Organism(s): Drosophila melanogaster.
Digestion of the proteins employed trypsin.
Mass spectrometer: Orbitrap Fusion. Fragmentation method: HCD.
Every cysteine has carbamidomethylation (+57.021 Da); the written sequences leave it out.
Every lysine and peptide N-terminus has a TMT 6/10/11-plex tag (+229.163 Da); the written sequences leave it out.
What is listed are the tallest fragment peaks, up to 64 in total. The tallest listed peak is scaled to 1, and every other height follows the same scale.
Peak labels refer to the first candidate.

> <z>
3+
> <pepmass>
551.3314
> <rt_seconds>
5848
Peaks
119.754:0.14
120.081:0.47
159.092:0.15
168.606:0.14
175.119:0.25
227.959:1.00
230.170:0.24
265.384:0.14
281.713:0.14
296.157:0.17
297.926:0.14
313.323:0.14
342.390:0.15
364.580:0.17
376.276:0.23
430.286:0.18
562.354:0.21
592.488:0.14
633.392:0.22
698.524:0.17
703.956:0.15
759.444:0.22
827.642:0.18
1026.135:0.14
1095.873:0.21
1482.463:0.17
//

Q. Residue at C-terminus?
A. Lysine, i.e. K.

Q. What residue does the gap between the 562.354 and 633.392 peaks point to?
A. For a gap of 71.038, the match is alanine (A), with residue mass 71.037.

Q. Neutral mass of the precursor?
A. From (m/z − 1.00728) × 3 we get 1650.972 Da.

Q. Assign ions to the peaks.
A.
- 120.081: Imm-F
- 230.170: intact tag
- 376.276: y(1)
- 759.444: b(5)
- 633.392: y(3)
- 562.354: y(2)
- 430.286: b(2)
- 159.092: Imm-W

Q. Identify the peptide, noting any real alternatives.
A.
1. VTLESFLAWK, 0.99